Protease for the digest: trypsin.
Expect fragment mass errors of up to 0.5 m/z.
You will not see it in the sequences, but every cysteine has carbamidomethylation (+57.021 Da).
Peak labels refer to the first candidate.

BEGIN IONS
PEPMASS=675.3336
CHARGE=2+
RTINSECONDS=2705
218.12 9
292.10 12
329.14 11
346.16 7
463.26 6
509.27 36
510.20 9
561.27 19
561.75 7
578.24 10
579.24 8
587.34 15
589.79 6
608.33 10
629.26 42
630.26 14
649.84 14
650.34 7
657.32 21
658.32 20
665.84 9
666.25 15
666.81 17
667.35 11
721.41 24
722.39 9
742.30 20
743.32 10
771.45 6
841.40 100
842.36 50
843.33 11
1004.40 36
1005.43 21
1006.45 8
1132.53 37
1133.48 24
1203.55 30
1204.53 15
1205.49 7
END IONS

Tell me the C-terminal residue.
The residue is lysine (K).

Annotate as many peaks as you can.
y2 +AK (218.12) | y3 +Q (346.16) | y4 +Y (509.27) | y5 +V (608.33) | y6 +L (721.41) | y9^2 +RED (561.27) | b5 (629.26) | b6 +L (742.30) | b7 +V (841.40) | b8 +Y (1004.40) | b9 +Q (1132.53) | b10 +A (1203.55) | y3-17 (329.14) | precursor-18^2 (666.25) | y4 13C (510.20) | b5 13C (630.26) | y6 13C (722.39) | b6 13C (743.32) | b7 13C (842.36) | b8 13C (1005.43) | b9 13C (1133.48) | b10 13C (1204.53)

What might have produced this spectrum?
1. [Acetyl]-ADREDLVYQAK: very strong

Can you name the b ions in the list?
b5, b6, b7, b8, b9 and b10.

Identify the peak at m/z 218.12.
m/z 218.12, ion y2, the last 2 residues (AK), charge 1+.

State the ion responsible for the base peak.
You are looking at b7 at m/z 841.40, which corresponds to the first 7 residues (ADREDLV), charge 1+.